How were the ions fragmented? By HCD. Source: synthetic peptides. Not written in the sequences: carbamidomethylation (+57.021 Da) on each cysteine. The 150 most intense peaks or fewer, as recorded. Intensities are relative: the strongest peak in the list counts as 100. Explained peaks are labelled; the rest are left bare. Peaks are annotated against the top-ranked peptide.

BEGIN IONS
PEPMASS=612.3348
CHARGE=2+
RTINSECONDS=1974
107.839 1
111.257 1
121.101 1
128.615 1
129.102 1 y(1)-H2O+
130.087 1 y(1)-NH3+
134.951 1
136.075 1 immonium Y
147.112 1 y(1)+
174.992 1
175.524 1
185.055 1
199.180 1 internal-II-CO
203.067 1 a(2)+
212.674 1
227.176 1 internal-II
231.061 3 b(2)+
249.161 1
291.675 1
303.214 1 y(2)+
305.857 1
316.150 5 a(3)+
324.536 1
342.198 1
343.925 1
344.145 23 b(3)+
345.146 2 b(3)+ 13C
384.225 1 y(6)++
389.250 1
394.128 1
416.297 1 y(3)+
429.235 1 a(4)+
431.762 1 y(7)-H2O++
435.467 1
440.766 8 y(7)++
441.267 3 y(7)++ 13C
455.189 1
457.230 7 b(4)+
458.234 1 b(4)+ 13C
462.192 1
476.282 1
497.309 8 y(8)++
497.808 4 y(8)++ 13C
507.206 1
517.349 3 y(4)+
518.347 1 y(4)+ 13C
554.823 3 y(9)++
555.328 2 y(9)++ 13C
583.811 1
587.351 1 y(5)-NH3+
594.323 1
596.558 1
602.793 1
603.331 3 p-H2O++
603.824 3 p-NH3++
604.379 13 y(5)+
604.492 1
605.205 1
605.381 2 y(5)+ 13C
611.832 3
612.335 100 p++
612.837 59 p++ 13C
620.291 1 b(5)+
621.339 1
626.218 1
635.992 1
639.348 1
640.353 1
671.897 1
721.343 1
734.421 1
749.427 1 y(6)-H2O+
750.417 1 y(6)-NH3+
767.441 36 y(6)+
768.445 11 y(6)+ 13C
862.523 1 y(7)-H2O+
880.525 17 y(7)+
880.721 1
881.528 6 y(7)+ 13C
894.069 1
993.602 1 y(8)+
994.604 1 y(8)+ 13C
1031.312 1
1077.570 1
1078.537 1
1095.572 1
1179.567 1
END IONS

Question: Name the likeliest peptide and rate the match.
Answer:
- DDIIYSTLRK	99%

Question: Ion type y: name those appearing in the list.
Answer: y1, y2, y3, y4, y5, y6, y7, y8 and y9.

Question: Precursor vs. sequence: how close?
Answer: The theoretical m/z is 612.3352, which gives an error of -0.6 ppm.

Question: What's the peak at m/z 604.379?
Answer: Assignment for m/z 604.379: y(5)+, i.e. the last 5 residues (STLRK), charge 1+.